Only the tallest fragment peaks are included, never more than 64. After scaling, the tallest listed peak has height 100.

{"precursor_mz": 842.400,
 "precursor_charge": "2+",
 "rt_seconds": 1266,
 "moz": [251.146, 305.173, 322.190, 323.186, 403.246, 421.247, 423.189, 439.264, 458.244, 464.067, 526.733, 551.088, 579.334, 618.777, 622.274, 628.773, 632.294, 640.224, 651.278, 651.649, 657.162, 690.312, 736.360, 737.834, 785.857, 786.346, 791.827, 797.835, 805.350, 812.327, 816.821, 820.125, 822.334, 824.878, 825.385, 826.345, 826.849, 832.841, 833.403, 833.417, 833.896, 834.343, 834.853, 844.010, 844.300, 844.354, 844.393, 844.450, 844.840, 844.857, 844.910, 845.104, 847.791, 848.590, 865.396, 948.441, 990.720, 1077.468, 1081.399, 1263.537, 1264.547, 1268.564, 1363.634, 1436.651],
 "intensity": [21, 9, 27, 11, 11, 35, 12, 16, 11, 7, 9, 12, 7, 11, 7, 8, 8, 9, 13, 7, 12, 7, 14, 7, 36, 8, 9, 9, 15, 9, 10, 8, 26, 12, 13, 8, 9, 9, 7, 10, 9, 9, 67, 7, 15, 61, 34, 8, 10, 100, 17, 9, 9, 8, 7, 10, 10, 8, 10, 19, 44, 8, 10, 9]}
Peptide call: LHAVN(deam)AEEC(cam)SVLQGR
Probability correct: 65%
Explained peaks: 785.857 y_14++, 421.247 b_4, 322.190 b_3, 251.146 b_2, 1263.537 y_11, 736.360 b_7, 403.246 b_4-H2O, 948.441 y_8, 833.896 precursor-NH3++, 1077.468 y_9, 632.294 y_11++, 833.403 precursor-H2O++, 865.396 b_8

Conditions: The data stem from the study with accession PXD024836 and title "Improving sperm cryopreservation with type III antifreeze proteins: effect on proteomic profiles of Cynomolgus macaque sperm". Experimental condition: organism: Macaca fascicularis; material: sperm. Proteolytic enzyme: trypsin. Mass spectrometer used: timsTOF Pro.